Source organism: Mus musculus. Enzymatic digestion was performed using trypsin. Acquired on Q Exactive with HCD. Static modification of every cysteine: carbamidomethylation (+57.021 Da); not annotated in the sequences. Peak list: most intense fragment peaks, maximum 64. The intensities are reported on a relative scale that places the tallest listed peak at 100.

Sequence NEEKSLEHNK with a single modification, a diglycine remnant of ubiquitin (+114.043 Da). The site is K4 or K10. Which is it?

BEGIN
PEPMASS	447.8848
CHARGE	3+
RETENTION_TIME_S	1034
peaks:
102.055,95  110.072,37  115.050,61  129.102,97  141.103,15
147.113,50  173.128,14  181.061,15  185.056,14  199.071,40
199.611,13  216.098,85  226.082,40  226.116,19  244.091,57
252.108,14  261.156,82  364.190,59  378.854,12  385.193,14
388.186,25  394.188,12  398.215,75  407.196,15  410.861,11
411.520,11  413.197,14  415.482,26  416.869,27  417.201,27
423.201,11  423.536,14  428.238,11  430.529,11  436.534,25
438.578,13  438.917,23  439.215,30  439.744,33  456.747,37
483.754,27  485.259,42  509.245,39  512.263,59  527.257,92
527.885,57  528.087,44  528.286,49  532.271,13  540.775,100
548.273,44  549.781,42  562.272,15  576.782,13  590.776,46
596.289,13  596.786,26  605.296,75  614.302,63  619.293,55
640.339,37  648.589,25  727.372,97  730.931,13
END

The site is K4, that is, NEEK(gg)SLEHNK. Judged by y3 at 398.215, y4 at 527.257 and y6 at 727.372, the fit is to K4 and not to K10.

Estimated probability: 99%
Annotation: imm. E = 102.06, imm. H = 110.07, y1-H2O = 129.10, y1 = 147.11, y3 2+ = 199.61, a2 = 216.10, b2-H2O = 226.08, b2 = 244.09, internal HN = 252.11, y2 = 261.16, y6 2+ = 364.19, y3 = 398.22, y7 2+ = 485.26, y4-H2O = 509.25, y4 = 527.26, y8-H2O 2+ = 540.78, y8 2+ = 549.78, y9-H2O 2+ = 605.30, y9 2+ = 614.30, y5 = 640.34, y6 = 727.37